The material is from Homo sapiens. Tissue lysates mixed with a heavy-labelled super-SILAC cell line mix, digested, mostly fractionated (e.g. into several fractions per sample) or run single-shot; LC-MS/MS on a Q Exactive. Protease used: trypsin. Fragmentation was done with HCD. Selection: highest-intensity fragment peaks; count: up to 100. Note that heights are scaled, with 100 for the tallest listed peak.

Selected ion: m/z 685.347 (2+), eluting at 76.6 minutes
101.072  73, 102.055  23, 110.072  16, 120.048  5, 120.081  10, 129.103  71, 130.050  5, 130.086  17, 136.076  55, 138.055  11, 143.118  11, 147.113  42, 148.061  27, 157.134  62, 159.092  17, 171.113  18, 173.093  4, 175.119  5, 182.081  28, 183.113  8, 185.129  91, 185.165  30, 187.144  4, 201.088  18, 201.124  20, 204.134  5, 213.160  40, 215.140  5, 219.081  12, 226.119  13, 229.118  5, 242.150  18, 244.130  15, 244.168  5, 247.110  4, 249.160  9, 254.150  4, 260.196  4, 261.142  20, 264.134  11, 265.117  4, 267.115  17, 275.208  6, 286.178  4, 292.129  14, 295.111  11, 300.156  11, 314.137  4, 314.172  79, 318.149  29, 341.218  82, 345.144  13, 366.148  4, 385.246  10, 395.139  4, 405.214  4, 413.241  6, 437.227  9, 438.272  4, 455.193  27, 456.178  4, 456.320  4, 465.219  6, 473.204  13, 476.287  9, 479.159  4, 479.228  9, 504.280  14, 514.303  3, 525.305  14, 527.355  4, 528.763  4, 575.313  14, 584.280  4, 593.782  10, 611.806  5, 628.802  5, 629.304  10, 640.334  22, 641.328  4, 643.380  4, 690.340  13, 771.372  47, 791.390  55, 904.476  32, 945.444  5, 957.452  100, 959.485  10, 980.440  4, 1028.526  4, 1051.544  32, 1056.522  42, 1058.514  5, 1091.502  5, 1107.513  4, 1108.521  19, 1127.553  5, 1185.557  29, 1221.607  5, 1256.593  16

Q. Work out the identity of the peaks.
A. {"y(1)": 147.113, "y(2)": 275.208, "y(3)": 438.272, "y(4)": 525.305, "y(5)": 640.334, "y(6)": 771.372, "y(7)": 957.452, "y(7)²⁺": 479.228, "y(8)": 1056.522, "y(8)²⁺": 528.763, "y(9)": 1185.557, "y(10)": 1256.593, "y(10)²⁺": 628.802, "b(2)": 185.129, "b(3)": 314.172, "b(4)": 413.241, "y(1)-H2O": 129.103, "y(1)-NH3": 130.086, "y(9)-H2O²⁺": 584.280, "a(2)": 157.134, "a(3)": 286.178, "a(4)": 385.246, "internal AEV": 300.156, "imm E": 102.055, "imm Y": 136.076, "imm W": 159.092}

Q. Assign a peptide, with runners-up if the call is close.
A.
1) LAEVWMDSYKK	99%